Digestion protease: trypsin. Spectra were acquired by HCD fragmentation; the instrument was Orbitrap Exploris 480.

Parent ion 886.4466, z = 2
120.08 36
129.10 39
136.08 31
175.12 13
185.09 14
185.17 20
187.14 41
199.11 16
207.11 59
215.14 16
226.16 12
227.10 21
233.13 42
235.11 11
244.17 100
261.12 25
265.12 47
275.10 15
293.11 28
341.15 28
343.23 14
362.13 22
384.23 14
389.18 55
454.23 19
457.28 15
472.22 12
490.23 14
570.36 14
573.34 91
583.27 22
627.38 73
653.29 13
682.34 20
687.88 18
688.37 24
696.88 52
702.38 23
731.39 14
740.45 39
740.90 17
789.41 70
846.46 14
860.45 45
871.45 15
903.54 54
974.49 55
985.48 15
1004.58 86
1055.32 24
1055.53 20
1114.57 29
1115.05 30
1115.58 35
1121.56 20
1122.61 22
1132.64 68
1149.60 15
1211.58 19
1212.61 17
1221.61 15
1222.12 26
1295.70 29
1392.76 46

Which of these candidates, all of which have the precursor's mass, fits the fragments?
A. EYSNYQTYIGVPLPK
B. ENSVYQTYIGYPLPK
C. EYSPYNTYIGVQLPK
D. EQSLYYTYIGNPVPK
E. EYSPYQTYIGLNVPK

E fits best. Counting the matched b and y ions gives 4 for A, 1 for B, 6 for C, 2 for D and 12 for E.

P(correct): 90%
Interpreted peaks:
y1-H2O	129.10
imm Y	136.08
internal SP	185.09
y2-H2O	226.16
internal PY-CO	233.13
y2	244.17
internal PY	261.12
a2	265.12
b2-H2O	275.10
b2	293.11
y3	343.23
b3-H2O	362.13
internal GLNV	384.23
internal PYQ	389.18
y4	457.28
internal PYQT	490.23
y5	570.36
y6	627.38
internal PYQTY	653.29
y12-H2O(2+)	687.88
y12-NH3(2+)	688.37
y12(2+)	696.88
y13-H2O(2+)	731.39
y8	903.54
y9	1004.58
y10	1132.64
y11	1295.70
y12	1392.76
Likely also present: SFPENIEVKQDFTFNASEPSTLR [z=3] - y1 175.12, b2 235.11, y5 573.34, y6 702.38, y7 789.41, y8 860.45, y9 974.49, y10 1121.56